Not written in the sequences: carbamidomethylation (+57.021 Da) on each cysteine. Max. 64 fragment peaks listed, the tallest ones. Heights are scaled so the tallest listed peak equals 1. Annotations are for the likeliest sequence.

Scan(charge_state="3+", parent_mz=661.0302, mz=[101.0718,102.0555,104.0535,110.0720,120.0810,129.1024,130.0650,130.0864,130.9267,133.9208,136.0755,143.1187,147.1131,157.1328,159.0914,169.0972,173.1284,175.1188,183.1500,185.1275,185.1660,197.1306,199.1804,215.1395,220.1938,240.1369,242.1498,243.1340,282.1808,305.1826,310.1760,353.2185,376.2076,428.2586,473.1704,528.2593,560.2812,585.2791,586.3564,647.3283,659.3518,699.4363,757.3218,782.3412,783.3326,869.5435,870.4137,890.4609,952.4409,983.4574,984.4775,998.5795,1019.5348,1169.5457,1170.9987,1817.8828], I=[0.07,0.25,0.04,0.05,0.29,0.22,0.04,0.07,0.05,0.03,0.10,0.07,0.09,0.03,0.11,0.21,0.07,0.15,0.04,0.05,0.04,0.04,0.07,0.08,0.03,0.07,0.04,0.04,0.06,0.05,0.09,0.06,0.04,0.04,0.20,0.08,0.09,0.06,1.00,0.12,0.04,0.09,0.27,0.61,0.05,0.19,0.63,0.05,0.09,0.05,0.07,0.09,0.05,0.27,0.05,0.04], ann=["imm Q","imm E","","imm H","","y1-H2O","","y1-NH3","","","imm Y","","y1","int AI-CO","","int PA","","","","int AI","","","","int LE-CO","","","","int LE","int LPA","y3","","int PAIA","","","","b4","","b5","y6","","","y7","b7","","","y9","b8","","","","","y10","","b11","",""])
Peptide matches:
* VHYQGN[Deamidated]GLLEGLLPAIASK: highly likely, 95%
Elemental formula: C90H145N23O27
Monoisotopic mass: 1980.0680 Da
Mass error: +0.4 ppm
Bond coverage: 11 of 18
Source protein: Aminopeptidase (Tb11.02.1070, Q386F5)
Residues: 547-565
Protein's organism: Trypanosoma brucei
Neutral mass: 1980.069 Da

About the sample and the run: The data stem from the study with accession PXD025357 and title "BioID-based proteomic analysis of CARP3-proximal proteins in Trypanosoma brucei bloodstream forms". The material is from Trypanosoma brucei. The sample: material: cells; time: bloodstream form. The proteins underwent trypsin digestion. The measurements were made on Q Exactive. Charge deconvolution was applied to those fragments whose charge was readable.